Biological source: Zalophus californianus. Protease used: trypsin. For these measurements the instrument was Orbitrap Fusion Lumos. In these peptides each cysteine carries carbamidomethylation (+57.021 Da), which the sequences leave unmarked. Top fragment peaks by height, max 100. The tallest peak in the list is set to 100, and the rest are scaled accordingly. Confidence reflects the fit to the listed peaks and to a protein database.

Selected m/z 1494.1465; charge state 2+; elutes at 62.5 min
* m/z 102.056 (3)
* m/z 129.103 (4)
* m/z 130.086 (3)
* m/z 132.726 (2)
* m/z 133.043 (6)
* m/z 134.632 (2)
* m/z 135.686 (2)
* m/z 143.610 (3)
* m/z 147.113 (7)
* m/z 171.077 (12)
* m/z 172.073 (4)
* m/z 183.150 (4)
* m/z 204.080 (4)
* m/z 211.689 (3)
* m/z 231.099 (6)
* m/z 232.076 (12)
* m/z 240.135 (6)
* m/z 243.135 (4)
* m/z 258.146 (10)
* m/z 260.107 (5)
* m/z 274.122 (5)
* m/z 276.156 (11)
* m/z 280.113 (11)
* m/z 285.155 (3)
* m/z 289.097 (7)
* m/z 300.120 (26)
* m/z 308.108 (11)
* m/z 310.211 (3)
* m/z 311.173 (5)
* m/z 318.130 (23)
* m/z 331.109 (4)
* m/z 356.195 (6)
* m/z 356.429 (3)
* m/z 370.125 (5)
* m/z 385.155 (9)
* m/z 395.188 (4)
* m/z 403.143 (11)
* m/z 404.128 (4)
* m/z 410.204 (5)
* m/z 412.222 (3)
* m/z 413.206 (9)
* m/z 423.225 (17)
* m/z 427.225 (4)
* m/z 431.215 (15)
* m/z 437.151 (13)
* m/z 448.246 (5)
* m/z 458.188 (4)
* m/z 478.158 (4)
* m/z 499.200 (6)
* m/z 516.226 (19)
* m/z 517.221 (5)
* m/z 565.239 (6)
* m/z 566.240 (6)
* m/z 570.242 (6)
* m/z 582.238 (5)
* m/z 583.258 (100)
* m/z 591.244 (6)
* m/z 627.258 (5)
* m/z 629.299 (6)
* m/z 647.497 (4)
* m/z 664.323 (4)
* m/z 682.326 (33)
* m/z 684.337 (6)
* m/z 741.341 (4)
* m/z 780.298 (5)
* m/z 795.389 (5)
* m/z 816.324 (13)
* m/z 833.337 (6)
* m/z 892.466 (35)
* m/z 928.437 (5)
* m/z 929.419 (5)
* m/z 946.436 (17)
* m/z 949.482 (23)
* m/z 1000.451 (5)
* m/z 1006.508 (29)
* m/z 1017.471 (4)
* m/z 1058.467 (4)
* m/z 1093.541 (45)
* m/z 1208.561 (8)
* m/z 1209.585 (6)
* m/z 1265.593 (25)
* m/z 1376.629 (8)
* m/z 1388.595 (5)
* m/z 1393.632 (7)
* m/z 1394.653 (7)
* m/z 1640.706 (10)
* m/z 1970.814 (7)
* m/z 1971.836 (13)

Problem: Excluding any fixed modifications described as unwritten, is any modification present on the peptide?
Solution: No reportable modification.

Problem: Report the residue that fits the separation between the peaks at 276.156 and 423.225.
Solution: The match is phenylalanine (F): gap 147.069, residue mass 147.068.

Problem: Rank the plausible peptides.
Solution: STELCAGNLAGGTDSCQGDSGGPLVCFEK (0.99)

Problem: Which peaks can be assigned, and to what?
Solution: 147.113 (y1), 276.156 (y2), 423.225 (y3), 583.258 (y4), 682.326 (y5), 892.466 (y7), 949.482 (y8), 1006.508 (y9), 1093.541 (y10), 1208.561 (y11), 1265.593 (y12), 1393.632 (y13), 1640.706 (y15), 1970.814 (y19), 318.130 (b3), 431.215 (b4), 591.244 (b5), 833.337 (b8), 946.436 (b9), 1017.471 (b10), 129.103 (y1-H2O), 130.086 (y1-NH3), 258.146 (y2-H2O), 565.239 (y4-H2O), 664.323 (y5-H2O), 1376.629 (y13-NH3), 171.077 (b2-H2O), 300.120 (b3-H2O), 413.206 (b4-H2O), 816.324 (b8-NH3), 928.437 (b9-H2O), 929.419 (b9-NH3), 1000.451 (b10-NH3), 172.073 (GN internal), 204.080 (CA-CO internal), 231.099 (TE internal), 232.076 (CA internal), 243.135 (EL internal), 260.107 (VC internal), 274.122 (LC internal), 280.113 (CF-CO internal), 285.155 (GNL internal), 289.097 (CQ internal), 308.108 (CF internal), 310.211 (PLV internal), 356.195 (AGNL internal), 403.143 (CAGN internal), 437.151 (CFE internal), 102.056 (imm. E), 133.043 (imm. C(cam))

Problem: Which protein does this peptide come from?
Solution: Plasminogen (PLG, A0A6J2DWR4), residues 743 to 771.

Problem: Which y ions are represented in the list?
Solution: y1, y2, y3, y4, y5, y7, y8, y9, y10, y11, y12, y13, y15 and y19.